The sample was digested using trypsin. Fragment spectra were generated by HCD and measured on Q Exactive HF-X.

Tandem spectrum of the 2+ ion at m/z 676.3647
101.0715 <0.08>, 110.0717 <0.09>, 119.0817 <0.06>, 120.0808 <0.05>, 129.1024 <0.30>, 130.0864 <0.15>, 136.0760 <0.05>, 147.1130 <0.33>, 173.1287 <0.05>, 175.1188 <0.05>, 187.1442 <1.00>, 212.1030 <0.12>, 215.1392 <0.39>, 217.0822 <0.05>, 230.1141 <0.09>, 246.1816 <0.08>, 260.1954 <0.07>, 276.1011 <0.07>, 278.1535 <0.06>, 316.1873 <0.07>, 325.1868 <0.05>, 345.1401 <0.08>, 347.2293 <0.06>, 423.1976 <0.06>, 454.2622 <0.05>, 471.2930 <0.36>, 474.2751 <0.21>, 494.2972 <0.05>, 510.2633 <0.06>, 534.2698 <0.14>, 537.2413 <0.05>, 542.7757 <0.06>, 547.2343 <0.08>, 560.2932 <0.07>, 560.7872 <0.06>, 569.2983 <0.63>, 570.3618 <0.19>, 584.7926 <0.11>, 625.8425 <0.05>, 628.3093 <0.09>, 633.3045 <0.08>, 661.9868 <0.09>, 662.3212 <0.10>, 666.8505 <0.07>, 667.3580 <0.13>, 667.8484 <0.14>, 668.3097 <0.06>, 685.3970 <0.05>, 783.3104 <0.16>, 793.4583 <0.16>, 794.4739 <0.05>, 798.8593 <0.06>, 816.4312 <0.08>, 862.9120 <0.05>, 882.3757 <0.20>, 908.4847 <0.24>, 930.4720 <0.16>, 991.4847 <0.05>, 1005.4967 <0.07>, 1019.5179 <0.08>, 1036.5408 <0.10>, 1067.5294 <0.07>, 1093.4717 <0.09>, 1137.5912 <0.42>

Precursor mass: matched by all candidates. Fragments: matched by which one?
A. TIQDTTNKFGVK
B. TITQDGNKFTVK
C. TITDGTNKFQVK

B, peptide TITQDGNKFTVK.

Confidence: 99%
Assigned peaks: y1 (147.1130), y2 (246.1816), y3 (347.2293), y4 (494.2972), y7 (793.4583), y8 (908.4847), y9 (1036.5408), y10 (1137.5912), y10++ (569.2983), y11++ (625.8425), b2 (215.1392), b3 (316.1873), b9 (1005.4967), y1-H2O (129.1024), y1-NH3 (130.0864), y9-NH3 (1019.5179), y9-NH3++ (510.2633), y10-H2O++ (560.2932), y10-NH3++ (560.7872), a2 (187.1442), precursor-H2O++ (667.3580), precursor-NH3++ (667.8484), int. TQ-H2O (212.1030), int. TQ (230.1141), int. TQD (345.1401), Imm-Q (101.0715), Imm-F (120.0808)